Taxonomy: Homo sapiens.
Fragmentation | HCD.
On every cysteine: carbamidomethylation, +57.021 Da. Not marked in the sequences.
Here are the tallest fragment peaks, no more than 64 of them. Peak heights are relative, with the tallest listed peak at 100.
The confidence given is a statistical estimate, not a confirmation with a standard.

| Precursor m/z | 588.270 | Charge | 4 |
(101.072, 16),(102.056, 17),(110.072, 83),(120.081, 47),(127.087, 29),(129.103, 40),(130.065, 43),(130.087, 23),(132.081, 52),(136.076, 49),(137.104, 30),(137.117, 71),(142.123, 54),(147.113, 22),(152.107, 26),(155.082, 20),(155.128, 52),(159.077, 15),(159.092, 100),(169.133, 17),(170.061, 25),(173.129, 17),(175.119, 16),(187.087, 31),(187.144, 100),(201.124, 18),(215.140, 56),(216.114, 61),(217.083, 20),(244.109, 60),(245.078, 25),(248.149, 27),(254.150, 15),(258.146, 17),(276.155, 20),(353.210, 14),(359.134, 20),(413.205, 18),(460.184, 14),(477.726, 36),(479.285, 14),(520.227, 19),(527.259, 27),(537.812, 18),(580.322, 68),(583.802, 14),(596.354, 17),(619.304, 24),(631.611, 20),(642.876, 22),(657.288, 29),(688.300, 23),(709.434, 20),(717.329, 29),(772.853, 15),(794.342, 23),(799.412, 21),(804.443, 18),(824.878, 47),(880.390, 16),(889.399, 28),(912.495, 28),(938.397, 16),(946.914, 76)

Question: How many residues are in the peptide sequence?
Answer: The peptide is 20 residues long.

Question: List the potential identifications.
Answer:
1. LTGWDESQANHFAVHHDEEK 0.99

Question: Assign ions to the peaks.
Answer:
ion	m/z
a2	187.14
imm W	159.09
imm H	110.07
y16++	946.91
b2	215.14
y14++	824.88
imm F	120.08
y1-H2O	129.10
y5	657.29
y12++	717.33
y15++	889.40
y6	794.34
y1-NH3	130.09
y1	147.11
y2	276.16
GWD internal	359.13
y16+++	631.61
y4	520.23
y2-H2O	258.15
imm E	102.06
imm Q	101.07
y16-NH3++	938.40
y15-H2O++	880.39
y13-NH3++	772.85
b3-H2O	254.15
TGWD internal	460.18